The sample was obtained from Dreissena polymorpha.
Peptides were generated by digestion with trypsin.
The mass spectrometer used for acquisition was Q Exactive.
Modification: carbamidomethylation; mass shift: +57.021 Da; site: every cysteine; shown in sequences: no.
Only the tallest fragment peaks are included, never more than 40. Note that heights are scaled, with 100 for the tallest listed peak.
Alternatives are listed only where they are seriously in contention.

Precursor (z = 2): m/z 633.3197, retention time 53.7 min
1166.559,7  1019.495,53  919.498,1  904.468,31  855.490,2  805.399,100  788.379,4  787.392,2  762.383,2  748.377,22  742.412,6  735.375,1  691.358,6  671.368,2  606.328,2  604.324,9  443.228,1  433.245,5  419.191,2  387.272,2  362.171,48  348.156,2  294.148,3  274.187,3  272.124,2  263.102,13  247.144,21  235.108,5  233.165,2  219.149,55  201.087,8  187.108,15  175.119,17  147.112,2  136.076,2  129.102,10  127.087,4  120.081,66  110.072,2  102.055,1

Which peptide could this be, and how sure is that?
1. VFDVGGSGCIVR (confident, 99%)

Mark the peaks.
120.081 is Imm-F | 175.119 is y1 | 219.149 is a2 | 235.108 is internal FD-CO | 247.144 is b2 | 263.102 is internal FD | 272.124 is internal DVG | 274.187 is y2 | 362.171 is b3 | 387.272 is y3 | 419.191 is internal FDVG | 443.228 is b4-H2O | 604.324 is y5 | 691.358 is y6 | 748.377 is y7 | 787.392 is y8-H2O | 788.379 is y8-NH3 | 805.399 is y8 | 904.468 is y9 | 1019.495 is y10 | 1166.559 is y11